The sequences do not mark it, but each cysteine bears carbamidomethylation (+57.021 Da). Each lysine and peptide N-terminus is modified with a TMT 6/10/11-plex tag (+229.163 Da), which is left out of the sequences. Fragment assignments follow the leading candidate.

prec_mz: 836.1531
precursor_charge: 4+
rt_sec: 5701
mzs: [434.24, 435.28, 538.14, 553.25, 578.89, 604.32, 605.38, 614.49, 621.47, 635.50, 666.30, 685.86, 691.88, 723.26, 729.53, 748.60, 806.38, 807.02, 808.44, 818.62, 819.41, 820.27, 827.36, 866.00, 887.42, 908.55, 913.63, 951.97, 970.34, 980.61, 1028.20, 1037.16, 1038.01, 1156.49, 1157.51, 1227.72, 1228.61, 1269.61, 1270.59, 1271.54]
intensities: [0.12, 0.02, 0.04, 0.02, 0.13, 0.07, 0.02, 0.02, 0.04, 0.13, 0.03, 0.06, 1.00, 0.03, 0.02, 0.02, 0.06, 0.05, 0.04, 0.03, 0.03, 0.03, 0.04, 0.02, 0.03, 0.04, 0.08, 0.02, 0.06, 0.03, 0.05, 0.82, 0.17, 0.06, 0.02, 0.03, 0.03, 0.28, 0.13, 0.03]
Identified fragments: b(2) = 434.24 | b(2) 13C = 435.28 | b(10)++ = 578.89 | b(4) = 604.32 | b(4) 13C = 605.38 | y(11)++ = 614.49 | y(5) or b(11)++ = 635.50 | y(20)+++ or b(12)++ = 691.88 | y(15)++ = 806.38 | b(16)++ = 866.00 | b(7) = 887.42 | y(17)++ = 908.55 | y(19)++ = 980.61 | y(20)++ = 1037.16 | b(10) = 1156.49 | b(10) 13C = 1157.51 | y(11) = 1227.72 | b(11) = 1269.61 | b(11) 13C = 1270.59
Peptide matches:
- GFP[Oxidation]GP[Oxidation]P[Oxidation]GPDGLP[Oxidation]GSM[Oxidation]GP[Oxidation]P[Oxidation]GTPSVDHGFLVTR [30%]
- something unlisted [70%]
Precursor neutral mass: 3340.583 Da

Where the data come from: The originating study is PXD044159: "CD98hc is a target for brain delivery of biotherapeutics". Material from Homo sapiens was analysed. The protease used was trypsin. Which instrument and fragmentation? Orbitrap Fusion and CID. Low-resolution MS/MS; allow 0.5 m/z on fragment masses.